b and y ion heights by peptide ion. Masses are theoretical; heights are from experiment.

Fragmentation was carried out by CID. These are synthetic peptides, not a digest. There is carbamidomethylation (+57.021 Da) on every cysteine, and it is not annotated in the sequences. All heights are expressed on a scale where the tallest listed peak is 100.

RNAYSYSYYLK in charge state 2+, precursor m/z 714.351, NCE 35
260.20	15	y2
271.15	1	b2
296.65	1	b5^2
337.18	1	y5^2
342.19	1	b3
378.18	1	b6^2
421.69	2	b7^2
423.26	16	y3
462.23	1	y7^2
505.25	6	b4
579.28	1	y9^2
584.76	5	b9^2
586.32	9	y4
592.28	6	b5
636.30	1	y10^2
641.30	2	b10^2
673.36	9	y5
755.35	13	b6
836.42	4	y6
842.38	24	b7
923.45	6	y7
1005.44	98	b8
1086.51	2	y8
1157.55	3	y9
1168.51	100	b9
1271.59	9	y10
1281.59	74	b10

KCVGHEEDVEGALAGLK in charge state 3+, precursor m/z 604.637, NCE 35
223.12	1	b4^2
251.17	1	y5^2
260.20	2	y2
286.69	1	y6^2
289.13	1	b2
291.64	5	b5^2
315.20	1	y7^2
317.22	8	y3
356.17	17	b6^2
379.72	1	y8^2
388.20	13	b3
388.26	13	y4
420.69	24	b7^2
429.26	3	y9^2
445.22	3	b4
478.20	57	b8^2
501.34	11	y5
527.73	61	b9^2
551.29	1	y11^2
572.38	11	y6
582.28	19	b5
592.26	46	b10^2
615.81	1	y12^2
620.77	10	b11^2
629.40	81	y7
656.29	16	b12^2
684.34	6	y13^2
711.32	5	b6
712.83	20	b13^2
712.85	20	y14^2
748.35	9	b14^2
758.44	87	y8
762.39	14	y15^2
776.86	12	b15^2
833.40	31	b16^2
840.37	5	b7
842.40	100	y16^2
857.51	26	y9
955.39	7	b8
972.54	22	y10
1054.46	4	b9
1101.58	11	y11
1183.50	1	b10
1230.62	3	y12
1240.53	1	b11
1311.56	1	b12
1367.68	1	y13
1424.65	1	b13
1424.70	1	y14
1552.71	1	b15

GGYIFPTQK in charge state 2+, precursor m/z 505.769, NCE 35
147.11	1	y1
275.17	1	y2
278.11	22	b3
367.22	1	y6^2
376.22	2	y3
391.20	47	b4
448.75	17	y7^2
473.27	46	y4
477.26	1	y8^2
538.27	32	b5
620.34	100	y5
635.32	2	b6
733.42	25	y6
736.37	1	b7
864.43	6	b8
896.49	1	y7

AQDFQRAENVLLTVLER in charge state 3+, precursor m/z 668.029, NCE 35
200.10	2	b2
209.13	1	y3^2
304.16	18	y2
309.18	1	y5^2
315.13	1	b3
365.73	1	y6^2
417.25	58	y3
422.27	1	y7^2
462.20	2	b4
473.72	6	b8^2
516.31	38	y4
530.74	15	b9^2
580.28	100	b10^2
590.26	2	b5
593.35	5	y10^2
617.36	92	y5
628.86	27	y11^2
636.82	68	b11^2
693.36	62	b12^2
706.91	5	y12^2
730.45	85	y6
743.89	46	b13^2
746.36	3	b6
770.94	4	y13^2
793.42	28	b14^2
817.40	4	b7
843.53	49	y7
844.48	25	y14^2
849.96	50	b15^2
901.99	31	y15^2
914.48	14	b16^2
942.60	3	y8
946.44	3	b8
1056.64	5	y9
1060.48	3	b9
1159.55	6	b10
1185.68	1	y10
1256.72	1	y11
1272.63	2	b11
1385.72	1	b12

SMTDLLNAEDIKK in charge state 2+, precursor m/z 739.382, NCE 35
219.08	3	b2
275.21	7	y2
320.13	3	b3
352.20	1	y6^2
388.29	13	y3
409.22	1	y7^2
435.15	13	b4
465.77	1	y8^2
503.32	20	y4
522.31	7	y9^2
548.24	16	b5
579.82	13	y10^2
630.35	81	y11^2
632.36	22	y5
661.32	15	b6
666.33	1	b12^2
695.87	7	y12^2
703.40	30	y6
775.37	3	b7
817.44	100	y7
846.40	9	b8
930.53	83	y8
975.45	6	b9
1043.61	33	y9
1090.47	14	b10
1158.64	18	y10
1203.56	10	b11
1259.68	26	y11
1331.65	3	b12